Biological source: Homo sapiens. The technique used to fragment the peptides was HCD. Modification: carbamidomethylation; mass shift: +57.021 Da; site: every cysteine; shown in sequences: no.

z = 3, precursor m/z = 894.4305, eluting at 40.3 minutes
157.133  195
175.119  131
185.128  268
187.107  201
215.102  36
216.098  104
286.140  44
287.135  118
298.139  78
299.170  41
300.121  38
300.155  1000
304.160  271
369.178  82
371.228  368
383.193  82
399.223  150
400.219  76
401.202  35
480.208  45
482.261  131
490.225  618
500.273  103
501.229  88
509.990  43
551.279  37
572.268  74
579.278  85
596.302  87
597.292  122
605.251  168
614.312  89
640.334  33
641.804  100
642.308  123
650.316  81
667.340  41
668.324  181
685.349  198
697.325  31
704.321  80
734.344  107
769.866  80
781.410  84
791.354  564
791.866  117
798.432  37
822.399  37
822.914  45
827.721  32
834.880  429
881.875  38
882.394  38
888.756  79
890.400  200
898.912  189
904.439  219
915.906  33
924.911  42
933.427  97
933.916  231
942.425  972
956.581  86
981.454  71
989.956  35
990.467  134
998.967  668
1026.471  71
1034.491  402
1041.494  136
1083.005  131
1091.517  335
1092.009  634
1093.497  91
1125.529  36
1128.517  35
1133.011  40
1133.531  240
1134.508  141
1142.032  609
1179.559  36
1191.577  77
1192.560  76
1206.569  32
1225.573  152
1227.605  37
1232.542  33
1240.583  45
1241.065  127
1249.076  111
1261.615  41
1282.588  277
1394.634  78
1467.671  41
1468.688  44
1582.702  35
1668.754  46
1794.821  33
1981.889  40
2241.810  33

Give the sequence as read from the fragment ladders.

For precursor m/z 894.4305 and charge 3+: neutral mass 2680.270 Da.

In the y series, reading runs from the C-terminus and begins at water plus a proton (19.018):
y1 175.119: +156.101 = R
y2 304.160: +129.041 = E
y? 490.225: +186.065 = a gap that could be W, or A + D, or E + G
y? 605.251: +115.026 = D
y? 704.321: +99.070 = V
y? 791.354: +87.033 = S
y? 904.439: +113.085 = L/I
y? 1041.494: +137.055 = H
y? 1128.517: +87.023 = S
y? 1225.573: +97.056 = P
y? 1282.588: +57.015 = G
y? 1467.671: +185.083 = a gap that could be A + N, or G + Q
y? 1668.754: +201.083 = a gap that could be N + S
End of the y ladder to MH+: 1012.52 = a gap of unknown composition

The b series is read from the N-terminus and starts from a proton (1.007):
b2 185.128: +184.121 = a gap that could be A + L/I
b3 300.155: +115.027 = D
b4 399.223: +99.068 = V
b5 500.273: +101.050 = T
b6 614.312: +114.039 = N
b7 685.349: +71.037 = A
b8 798.432: +113.083 = L/I

b 798.432 plus y 1668.754 differs from the neutral mass plus two protons by 215.10 = a gap that could be N + T, or Q + S

These steps get as far as [184.121]DVTNAL[215.10][201.083][185.083]GPSHLSVD[186.065]ER, leaving the gaps open. L = Leu or Ile.

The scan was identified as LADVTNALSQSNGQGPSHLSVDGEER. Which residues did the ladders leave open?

LA weighs 184.121, for the gap of 184.121.
SQ weighs 215.091, for the gap of 215.10.
SN weighs 201.075, for the gap of 201.083.
GQ weighs 185.080, for the gap of 185.083.
GE weighs 186.064, for the gap of 186.065.
Calculated mass 2680.269 Da; observed 2680.270 Da.

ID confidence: 0.99
Matched peaks: 157.133 is a2, 175.119 is y1, 185.128 is b2, 187.107 is SV internal, 215.102 is DV internal, 216.098 is TN internal, 286.140 is ADV internal, 287.135 is y2-17, 299.170 is NAL internal, 300.155 is b3, 304.160 is y2, 371.228 is a4, 399.223 is b4, 400.219 is TNAL internal, 482.261 is b5-18, 490.225 is y4, 500.273 is b5, 596.302 is b6-18, 597.292 is b6-17, 605.251 is y5, 614.312 is b6, 641.804 is y12(2+), 642.308 is y12(2+) M+1, 667.340 is b7-18, 668.324 is b7-17, 685.349 is b7, 697.325 is y13-17(2+), 704.321 is y6, 734.344 is y14(2+), 781.410 is b8-17, 791.354 is y7, 798.432 is b8, 834.880 is y16(2+), 888.756 is p-17(3+), 890.400 is y17-17(2+), 898.912 is y17(2+), 904.439 is y8, 933.427 is y18-18(2+), 933.916 is y18-17(2+), 942.425 is y18(2+), 989.956 is y19-18(2+), 998.967 is y19(2+), 1034.491 is y20(2+), 1041.494 is y9, 1083.005 is y21-17(2+), 1091.517 is y21(2+), 1128.517 is y10, 1133.531 is y22-17(2+), 1142.032 is y22(2+), 1191.577 is y23(2+), 1225.573 is y11, 1249.076 is y24(2+), 1282.588 is y12, 1467.671 is y14, 1668.754 is y16